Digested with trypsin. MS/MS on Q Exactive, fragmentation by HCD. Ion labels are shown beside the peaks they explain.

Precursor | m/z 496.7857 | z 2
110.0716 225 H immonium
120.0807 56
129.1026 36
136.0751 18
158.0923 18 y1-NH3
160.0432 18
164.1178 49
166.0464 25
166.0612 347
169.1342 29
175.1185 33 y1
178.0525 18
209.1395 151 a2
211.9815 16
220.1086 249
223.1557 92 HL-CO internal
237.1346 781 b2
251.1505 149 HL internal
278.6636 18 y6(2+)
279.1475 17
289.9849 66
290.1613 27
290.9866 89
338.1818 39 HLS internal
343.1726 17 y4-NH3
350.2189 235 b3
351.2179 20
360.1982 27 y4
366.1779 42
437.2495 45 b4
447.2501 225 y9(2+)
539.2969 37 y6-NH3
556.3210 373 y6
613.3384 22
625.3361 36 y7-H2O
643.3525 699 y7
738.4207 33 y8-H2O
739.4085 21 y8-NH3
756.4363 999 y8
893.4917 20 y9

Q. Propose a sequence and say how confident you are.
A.
1. VHLSPVAGGR	0.99

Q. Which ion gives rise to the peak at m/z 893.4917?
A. The annotation at m/z 893.4917 is y9, which stands for the last 9 residues (HLSPVAGGR), charge 1+.

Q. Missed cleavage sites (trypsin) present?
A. There are none.

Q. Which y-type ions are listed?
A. y1, y4, y6, y7, y8 and y9.